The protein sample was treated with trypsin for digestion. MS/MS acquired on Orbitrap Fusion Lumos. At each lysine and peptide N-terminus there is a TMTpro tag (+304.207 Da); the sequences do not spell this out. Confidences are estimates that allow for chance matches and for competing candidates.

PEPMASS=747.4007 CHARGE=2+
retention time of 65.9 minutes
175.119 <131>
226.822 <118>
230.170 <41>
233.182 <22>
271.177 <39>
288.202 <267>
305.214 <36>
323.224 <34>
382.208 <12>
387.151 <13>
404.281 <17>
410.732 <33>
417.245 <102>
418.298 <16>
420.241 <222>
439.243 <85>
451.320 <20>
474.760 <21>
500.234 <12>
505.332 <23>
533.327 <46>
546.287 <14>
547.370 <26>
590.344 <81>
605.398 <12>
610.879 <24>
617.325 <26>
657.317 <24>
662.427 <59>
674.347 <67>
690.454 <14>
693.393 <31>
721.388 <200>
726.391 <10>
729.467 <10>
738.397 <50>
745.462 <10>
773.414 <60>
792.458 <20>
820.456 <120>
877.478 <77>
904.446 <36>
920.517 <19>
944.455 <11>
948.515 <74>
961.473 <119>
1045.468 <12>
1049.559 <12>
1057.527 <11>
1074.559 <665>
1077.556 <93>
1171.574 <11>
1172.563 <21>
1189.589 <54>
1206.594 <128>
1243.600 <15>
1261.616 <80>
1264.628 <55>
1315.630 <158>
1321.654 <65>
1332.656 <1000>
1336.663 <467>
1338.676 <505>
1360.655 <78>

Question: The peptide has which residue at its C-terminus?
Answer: Arginine, written R.

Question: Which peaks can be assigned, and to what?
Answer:
ion	m/z
y1	175.119
y2	288.202
y3	417.245
y4	546.287
y5	617.325
y6	674.347
y7	773.414
y9	961.473
y10	1074.559
b1	420.241
b2	533.327
b3	590.344
b4	721.388
b5	820.456
b6	877.478
b7	948.515
b8	1077.556
b9	1206.594
y2-NH3	271.177
y6-NH3	657.317
y9-NH3	944.455
y10-NH3	1057.527
a2	505.332
a4	693.393
a5	792.458
a7	920.517
a8	1049.559
parent-H2O(2+)	738.397
internal GAEE	387.151
tag ion	305.214

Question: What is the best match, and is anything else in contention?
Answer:
* DLGMVGAEELR, secure

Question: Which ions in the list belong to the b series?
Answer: b1, b2, b3, b4, b5, b6, b7, b8 and b9.

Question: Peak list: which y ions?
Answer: y1, y2, y3, y4, y5, y6, y7, y9 and y10.

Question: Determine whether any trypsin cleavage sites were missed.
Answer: Missed cleavages: none.